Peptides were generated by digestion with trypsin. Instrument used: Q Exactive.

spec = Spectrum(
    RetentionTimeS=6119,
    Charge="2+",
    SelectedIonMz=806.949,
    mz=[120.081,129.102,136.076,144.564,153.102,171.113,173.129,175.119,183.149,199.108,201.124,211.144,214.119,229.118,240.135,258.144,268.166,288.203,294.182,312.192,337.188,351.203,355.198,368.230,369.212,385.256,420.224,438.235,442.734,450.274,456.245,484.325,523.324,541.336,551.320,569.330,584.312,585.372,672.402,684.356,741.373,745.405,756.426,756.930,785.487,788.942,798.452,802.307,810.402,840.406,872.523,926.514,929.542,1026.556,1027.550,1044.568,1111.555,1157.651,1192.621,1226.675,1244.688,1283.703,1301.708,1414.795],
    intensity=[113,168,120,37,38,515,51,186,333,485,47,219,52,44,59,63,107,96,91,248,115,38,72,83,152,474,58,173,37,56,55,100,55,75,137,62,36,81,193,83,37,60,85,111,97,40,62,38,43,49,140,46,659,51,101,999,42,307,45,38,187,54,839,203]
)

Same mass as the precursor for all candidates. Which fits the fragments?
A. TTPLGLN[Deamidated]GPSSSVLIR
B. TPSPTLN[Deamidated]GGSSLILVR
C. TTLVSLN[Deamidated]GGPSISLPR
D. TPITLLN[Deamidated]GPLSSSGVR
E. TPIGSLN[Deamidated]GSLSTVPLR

Option E, TPIGSLN[Deamidated]GSLSTVPLR.

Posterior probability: 0.99
Interpreted peaks: y1 175.119; y2 288.203; y3 385.256; y4 484.325; y5 585.372; y6 672.402; y7 785.487; y8 872.523; y9 929.542; y10 1044.568; y11 1157.651; y12 1244.688; y13 1301.708; y14 1414.795; y15^2+ 756.426; b2 199.108; b3 312.192; b4 369.212; b5 456.245; b6 569.330; b7 684.356; b8 741.373; y3-17 368.230; y10-18 1026.556; y10-17 1027.550; y12-18 1226.675; y13-18 1283.703; b3-18 294.182; b4-18 351.203; b5-18 438.235; b6-18 551.320; b9-18 810.402; b12-18 1111.555; a2 171.113; a6 541.336; internal SL-28 173.129; internal PI-28 183.149; internal SL 201.124; internal PI 211.144; internal LN[Deamidated] 229.118; internal IGS-18 240.135; internal IGS 258.144; internal PIG 268.166; internal PIGS 355.198; y15^2+ isotope 756.930